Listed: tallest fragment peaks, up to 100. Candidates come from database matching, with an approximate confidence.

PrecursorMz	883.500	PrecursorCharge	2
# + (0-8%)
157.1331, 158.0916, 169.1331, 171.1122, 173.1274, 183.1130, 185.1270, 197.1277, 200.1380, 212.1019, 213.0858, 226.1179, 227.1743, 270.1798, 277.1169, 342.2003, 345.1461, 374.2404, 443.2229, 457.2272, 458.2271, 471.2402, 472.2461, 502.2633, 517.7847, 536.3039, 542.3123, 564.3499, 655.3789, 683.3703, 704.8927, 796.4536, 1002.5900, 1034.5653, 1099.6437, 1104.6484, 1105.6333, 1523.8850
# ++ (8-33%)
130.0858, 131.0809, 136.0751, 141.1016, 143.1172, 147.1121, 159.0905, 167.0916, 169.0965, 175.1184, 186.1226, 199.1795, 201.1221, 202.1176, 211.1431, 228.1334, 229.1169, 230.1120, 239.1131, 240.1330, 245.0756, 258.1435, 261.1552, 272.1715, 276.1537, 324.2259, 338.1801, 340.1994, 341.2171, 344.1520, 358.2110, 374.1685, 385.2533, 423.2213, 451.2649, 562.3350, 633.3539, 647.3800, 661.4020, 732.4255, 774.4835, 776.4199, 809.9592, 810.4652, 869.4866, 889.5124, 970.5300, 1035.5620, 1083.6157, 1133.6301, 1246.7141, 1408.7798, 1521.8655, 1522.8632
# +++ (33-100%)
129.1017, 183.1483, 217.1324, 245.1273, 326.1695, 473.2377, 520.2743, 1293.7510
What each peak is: 147.1121 = y1; 276.1537 = y2; 423.2213 = y3; 520.2743 = y4; 633.3539 = y5; 732.4255 = y6; 869.4866 = y7; 970.5300 = y8; 1083.6157 = y9; 542.3123 = y9 2+; 1293.7510 = y11; 647.3800 = y11 2+; 1408.7798 = y12; 704.8927 = y12 2+; 1521.8655 = y13; 809.9592 = y14 2+; 245.1273 = b2; 358.2110 = b3; 473.2377 = b4; 683.3703 = b6; 796.4536 = b7; 1034.5653 = b9; 517.7847 = b9 2+; 1133.6301 = b10; 1246.7141 = b11; 129.1017 = y1-H2O; 130.0858 = y1-NH3; 258.1435 = y2-H2O; 502.2633 = y4-H2O; 340.1994 = b3-H2O; 217.1324 = a2; 655.3789 = a6; 1105.6333 = a10; 183.1483 = PL-CO internal; 199.1795 = LI-CO internal; 201.1221 = LD-CO internal; 211.1431 = PL internal; 213.0858 = DP internal; 227.1743 = LI internal; 229.1169 = LD internal; 239.1131 = TH internal; 277.1169 = FE internal; 324.2259 = PLI internal; 326.1695 = PLD internal; 338.1801 = THV internal; 374.1685 = PFE internal; 451.2649 = ITHV internal; 536.3039 = PLDPL internal; 562.3350 = PLITH internal; 661.4020 = PLITHV internal; 810.4652 = y14 2+ iso1; 1035.5620 = b9 iso1; 1522.8632 = y13 iso1
Top candidate: FPLDPLITHVLPFEK
Confidence in the match: high
Modified residues: none; Elemental formula: C87H132N18O21; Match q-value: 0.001; Observed mass: 1764.985 Da; Order not fixed by the main ion series: P5-L6

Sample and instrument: Conditions of this sample: material: liver. The protease used was trypsin. Frag. method: HCD.